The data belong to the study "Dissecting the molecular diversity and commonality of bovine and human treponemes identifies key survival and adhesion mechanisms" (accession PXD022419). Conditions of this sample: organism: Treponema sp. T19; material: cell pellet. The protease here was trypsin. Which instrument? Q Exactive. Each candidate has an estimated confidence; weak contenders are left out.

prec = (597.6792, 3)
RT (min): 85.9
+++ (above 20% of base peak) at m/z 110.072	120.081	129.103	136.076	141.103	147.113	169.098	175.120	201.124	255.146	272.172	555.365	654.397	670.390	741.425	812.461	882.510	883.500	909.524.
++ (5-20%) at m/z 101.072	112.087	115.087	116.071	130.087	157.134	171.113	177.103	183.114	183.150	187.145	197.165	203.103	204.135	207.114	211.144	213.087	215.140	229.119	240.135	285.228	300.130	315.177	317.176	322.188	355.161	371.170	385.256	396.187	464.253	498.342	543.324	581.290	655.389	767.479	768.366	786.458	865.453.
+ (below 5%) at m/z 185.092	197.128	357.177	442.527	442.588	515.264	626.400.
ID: KILNGGAIDPAADGLLPR, very high
Monoisotopic mass: 1790.0050 Da; Precursor mass error: +6.0 ppm; Intensity explained: 59%; Cleavages seen: 11 of 17; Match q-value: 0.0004; Protein match: Glycine/betaine/sarcosine/D-proline reductase family selenoprotein B (HMPREF9195_00486, A0AA87TFR0); Protein positions: 154-171; Measured neutral mass: 1790.016 Da
Matched peaks: 175.120 [y1], 272.172 [y2], 385.256 [y3], 498.342 [y4], 555.365 [y5], 670.390 [y6], 741.425 [y7], 812.461 [y8], 909.524 [y9], 654.397 [b7], 767.479 [b8], 882.510 [b9], 255.146 [y2-NH3], 626.400 [a7], 141.103 [internal PA-CO], 169.098 [internal PA], 171.113 [internal GL], 183.150 [internal LP-CO], 185.092 [internal DP-CO], 201.124 [internal ID-CO], 211.144 [internal LP], 213.087 [internal DP], 229.119 [internal ID], 240.135 [internal PAA], 300.130 [internal NGGA], 355.161 [internal DPAA], 357.177 [internal GAID], 112.087 [imm. R-NH3]